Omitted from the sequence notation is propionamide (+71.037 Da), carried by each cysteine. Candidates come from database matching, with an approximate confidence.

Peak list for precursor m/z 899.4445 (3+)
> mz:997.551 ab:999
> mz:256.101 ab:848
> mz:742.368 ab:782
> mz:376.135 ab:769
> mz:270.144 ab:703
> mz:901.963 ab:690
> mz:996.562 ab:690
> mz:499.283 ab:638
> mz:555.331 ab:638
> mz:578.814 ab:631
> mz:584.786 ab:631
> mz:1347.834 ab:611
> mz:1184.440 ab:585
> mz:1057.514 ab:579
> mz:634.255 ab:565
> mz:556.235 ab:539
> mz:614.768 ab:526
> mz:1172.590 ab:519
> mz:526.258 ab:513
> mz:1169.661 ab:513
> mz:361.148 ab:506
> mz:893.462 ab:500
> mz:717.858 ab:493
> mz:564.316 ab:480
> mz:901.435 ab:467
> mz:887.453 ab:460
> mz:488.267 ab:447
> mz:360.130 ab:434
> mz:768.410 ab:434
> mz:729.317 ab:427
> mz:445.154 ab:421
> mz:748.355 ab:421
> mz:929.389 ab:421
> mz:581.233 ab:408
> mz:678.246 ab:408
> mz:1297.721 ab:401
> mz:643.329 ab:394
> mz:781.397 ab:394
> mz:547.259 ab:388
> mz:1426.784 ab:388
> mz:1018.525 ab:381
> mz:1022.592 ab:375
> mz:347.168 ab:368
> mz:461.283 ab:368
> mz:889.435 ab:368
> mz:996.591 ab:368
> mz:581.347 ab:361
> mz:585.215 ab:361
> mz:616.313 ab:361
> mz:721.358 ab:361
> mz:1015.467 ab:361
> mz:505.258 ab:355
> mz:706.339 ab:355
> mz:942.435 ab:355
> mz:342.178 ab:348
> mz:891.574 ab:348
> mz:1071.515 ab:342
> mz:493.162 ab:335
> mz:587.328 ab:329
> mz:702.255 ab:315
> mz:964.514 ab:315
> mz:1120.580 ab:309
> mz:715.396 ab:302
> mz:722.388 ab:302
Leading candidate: DACFTSLMNTLMTSLPALVQQQGR
Chance of being right: 90%
Alternatives: none
PTMs: only the fixed ones
Molecular formula: C114H190N32O37S3
From protein: Neurochondrin (NCDN, Q9UBB6)
Residues: 539-562
Protein's organism: Homo sapiens
Explained peaks:
> mz:997.551 ab:999 [?]
> mz:256.101 ab:848 [?]
> mz:742.368 ab:782 [?]
> mz:376.135 ab:769 [?]
> mz:270.144 ab:703 [?]
> mz:901.963 ab:690 [?]
> mz:996.562 ab:690 [y9]
> mz:499.283 ab:638 [?]
> mz:555.331 ab:638 [y10^2+]
> mz:578.814 ab:631 [?]
> mz:584.786 ab:631 [?]
> mz:1347.834 ab:611 [?]
> mz:1184.440 ab:585 [?]
> mz:1057.514 ab:579 [?]
> mz:634.255 ab:565 [?]
> mz:556.235 ab:539 [?]
> mz:614.768 ab:526 [?]
> mz:1172.590 ab:519 [?]
> mz:526.258 ab:513 [?]
> mz:1169.661 ab:513 [?]
> mz:361.148 ab:506 [?]
> mz:893.462 ab:500 [p-H2O^3+]
> mz:717.858 ab:493 [?]
> mz:564.316 ab:480 [?]
> mz:901.435 ab:467 [?]
> mz:887.453 ab:460 [?]
> mz:488.267 ab:447 [y4]
> mz:360.130 ab:434 [?]
> mz:768.410 ab:434 [?]
> mz:729.317 ab:427 [?]
> mz:445.154 ab:421 [?]
> mz:748.355 ab:421 [?]
> mz:929.389 ab:421 [?]
> mz:581.233 ab:408 [?]
> mz:678.246 ab:408 [b6-H2O]
> mz:1297.721 ab:401 [y12]
> mz:643.329 ab:394 [?]
> mz:781.397 ab:394 [?]
> mz:547.259 ab:388 [?]
> mz:1426.784 ab:388 [?]
> mz:1018.525 ab:381 [?]
> mz:1022.592 ab:375 [?]
> mz:347.168 ab:368 [?]
> mz:461.283 ab:368 [?]
> mz:889.435 ab:368 [?]
> mz:996.591 ab:368 [?]
> mz:581.347 ab:361 [?]
> mz:585.215 ab:361 [?]
> mz:616.313 ab:361 [y5]
> mz:721.358 ab:361 [?]
> mz:1015.467 ab:361 [?]
> mz:505.258 ab:355 [?]
> mz:706.339 ab:355 [?]
> mz:942.435 ab:355 [?]
> mz:342.178 ab:348 [?]
> mz:891.574 ab:348 [?]
> mz:1071.515 ab:342 [?]
> mz:493.162 ab:335 [?]
> mz:587.328 ab:329 [?]
> mz:702.255 ab:315 [?]
> mz:964.514 ab:315 [?]
> mz:1120.580 ab:309 [?]
> mz:715.396 ab:302 [y6]
> mz:722.388 ab:302 [?]

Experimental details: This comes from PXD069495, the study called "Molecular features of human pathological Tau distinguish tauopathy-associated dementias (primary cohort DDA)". The biological source of the sample is Homo sapiens. Sample conditions: material: cerebral cortex; clinical group: chronic traumatic encephalopathy; extract: sarkosyl-insoluble fraction. The proteins had been digested by trypsin. The data come from timsTOF Pro.